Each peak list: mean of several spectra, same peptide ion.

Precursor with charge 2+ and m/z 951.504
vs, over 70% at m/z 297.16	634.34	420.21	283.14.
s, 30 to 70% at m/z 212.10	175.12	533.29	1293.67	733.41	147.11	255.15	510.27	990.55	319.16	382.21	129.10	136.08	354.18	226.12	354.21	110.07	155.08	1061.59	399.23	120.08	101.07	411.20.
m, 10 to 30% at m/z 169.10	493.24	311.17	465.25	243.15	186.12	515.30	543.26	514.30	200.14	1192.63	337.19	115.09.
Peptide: VGGPAQVTMAGSIVTLTGDK
Confidence: confident
Modified residues: none; Formula: C81H140N22O28S; Share of listed intensity explained: 71%; Bond coverage: 13 of 19; Protein: Putative aminopeptidase SgcX (sgcX, P39366); Protein positions: 89-108; Order not shown by the fragments: V1-P4, G11-I13, G18-D19
Ions assigned: 297.16 (internal-PAQ); 634.34 (y6); 420.21 (y4); 283.14 (internal-GGPA); 212.10 (internal-GGP); 533.29 (y5); 1293.67 (y13); 733.41 (y7); 147.11 (y1); 510.27 (b6); 990.55 (y10); 319.16 (y3); 382.21 (b5); 129.10 (a2); 354.18 (internal-GPAQ); 226.12 (internal-GPA); 354.21 (a5); 155.08 (internal-GP); 1061.59 (y11); 101.07 (imm Q); 169.10 (internal-PA); 493.24 (b6-NH3); 311.17 (b4); 186.12 (a3); 1192.63 (y12)

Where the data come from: The sample under study is from Escherichia coli. Precursors were fragmented using HCD.